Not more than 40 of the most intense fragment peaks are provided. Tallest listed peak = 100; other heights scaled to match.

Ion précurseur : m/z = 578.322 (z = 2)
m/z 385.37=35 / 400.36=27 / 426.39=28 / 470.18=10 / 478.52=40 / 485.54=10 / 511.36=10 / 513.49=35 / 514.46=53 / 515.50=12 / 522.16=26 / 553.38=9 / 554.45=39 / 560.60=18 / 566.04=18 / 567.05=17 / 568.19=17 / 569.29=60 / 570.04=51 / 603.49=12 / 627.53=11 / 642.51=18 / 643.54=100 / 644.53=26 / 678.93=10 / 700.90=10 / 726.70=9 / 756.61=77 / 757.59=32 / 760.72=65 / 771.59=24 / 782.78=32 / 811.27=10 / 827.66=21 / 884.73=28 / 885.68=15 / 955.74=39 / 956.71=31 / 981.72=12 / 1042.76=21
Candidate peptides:
#1 ISAQLEEPIR, 0.99
Mods: none | Calculated monoisotopic mass: 1154.6295 Da | Precursor neutral mass: 1154.629 Da | Stretches of unproven order: P8-I9
Fragment matches:
m/z 385.37=35 = y3 / 400.36=27 = b4 / 426.39=28 = n/a / 470.18=10 = n/a / 478.52=40 = y8^2 / 485.54=10 = n/a / 511.36=10 = n/a / 513.49=35 = b5 / 514.46=53 = y4 / 515.50=12 = y4+i / 522.16=26 = y9^2 / 553.38=9 = n/a / 554.45=39 = n/a / 560.60=18 = n/a / 566.04=18 = n/a / 567.05=17 = n/a / 568.19=17 = n/a / 569.29=60 = p-H2O^2 / 570.04=51 = n/a / 603.49=12 = n/a / 627.53=11 = n/a / 642.51=18 = b6 / 643.54=100 = y5 / 644.53=26 = y5+i / 678.93=10 = n/a / 700.90=10 = n/a / 726.70=9 = n/a / 756.61=77 = y6 / 757.59=32 = y6+i / 760.72=65 = n/a / 771.59=24 = b7 / 782.78=32 = n/a / 811.27=10 = n/a / 827.66=21 = n/a / 884.73=28 = y7 / 885.68=15 = y7+i / 955.74=39 = y8 / 956.71=31 = n/a / 981.72=12 = b9 / 1042.76=21 = y9

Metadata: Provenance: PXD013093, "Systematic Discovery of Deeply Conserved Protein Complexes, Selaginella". Source organism: Selaginella moellendorffii. Conditions of this sample: run type: fraction series; material: green tissue; extract: native protein extract, size exclusion chromatography; fraction: SEC fraction 20. Proteins were cut into peptides with trypsin. What were the spectra measured on? Orbitrap Fusion Lumos. Fragment m/z values are accurate only to about 0.5.